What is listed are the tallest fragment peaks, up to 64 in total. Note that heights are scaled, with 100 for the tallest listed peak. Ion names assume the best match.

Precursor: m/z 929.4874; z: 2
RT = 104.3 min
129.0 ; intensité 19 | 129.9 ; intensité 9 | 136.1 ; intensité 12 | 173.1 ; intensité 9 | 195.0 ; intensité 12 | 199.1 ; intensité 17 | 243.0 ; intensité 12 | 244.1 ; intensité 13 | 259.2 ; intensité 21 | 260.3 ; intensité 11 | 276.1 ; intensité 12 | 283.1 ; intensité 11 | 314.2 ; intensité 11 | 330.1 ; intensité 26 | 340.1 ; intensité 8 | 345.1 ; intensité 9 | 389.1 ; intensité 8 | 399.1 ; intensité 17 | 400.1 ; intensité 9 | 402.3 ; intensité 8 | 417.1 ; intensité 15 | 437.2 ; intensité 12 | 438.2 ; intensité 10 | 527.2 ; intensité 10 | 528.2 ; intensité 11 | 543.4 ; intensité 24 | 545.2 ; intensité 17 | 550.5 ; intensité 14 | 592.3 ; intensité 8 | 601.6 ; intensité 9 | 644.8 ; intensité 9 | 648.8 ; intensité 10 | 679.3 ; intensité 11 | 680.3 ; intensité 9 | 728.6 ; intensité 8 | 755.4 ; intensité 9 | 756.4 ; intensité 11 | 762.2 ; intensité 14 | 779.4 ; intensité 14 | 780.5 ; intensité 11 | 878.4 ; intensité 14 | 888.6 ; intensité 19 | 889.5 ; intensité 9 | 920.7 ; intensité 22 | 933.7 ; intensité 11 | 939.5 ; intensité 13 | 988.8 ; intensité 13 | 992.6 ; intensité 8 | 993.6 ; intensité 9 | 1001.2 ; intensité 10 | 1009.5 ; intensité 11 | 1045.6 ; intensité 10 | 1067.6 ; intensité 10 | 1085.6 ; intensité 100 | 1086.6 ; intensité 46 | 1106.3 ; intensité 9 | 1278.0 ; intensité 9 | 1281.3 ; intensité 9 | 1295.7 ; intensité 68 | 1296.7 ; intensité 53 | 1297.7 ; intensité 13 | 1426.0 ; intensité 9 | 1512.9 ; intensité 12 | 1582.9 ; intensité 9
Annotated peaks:
762.2 y_6
1085.6 y_9 +PPE
543.4 y_9^2
1295.7 y_11 +PL
1582.9 y_14 +ASE
276.1 b_2 +QM[+15.9949]
129.0 y_1-H2O
389.1 y_3-H2O
1067.6 y_9-H2O
259.2 b_2-NH3
330.1 b_3-NH3
417.1 b_4-NH3
545.2 b_5-H2O
755.4 b_7-H2O
756.4 b_7-NH3 or y_13^2
920.7 prec-H2O^2
1086.6 y_9 iso1
1296.7 y_11 iso1
Peptide: QM[+15.9949]ASEPLPPELLEFLK [90%]
Chemical formula: C85H136N18O26S | Share of listed intensity explained: 49% | Taxon: Xenopus laevis | Precursor neutral mass: 1856.960 Da

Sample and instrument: The sample was sourced from Xenopus laevis. Sample conditions: material: egg extract; extract: biotinylated H3.3 N-terminal tail peptide pull-down, streptavidin beads. Digestion of the proteins employed trypsin. Instrument: Orbitrap Fusion, HCD. Fragment tolerance: 0.5 m/z.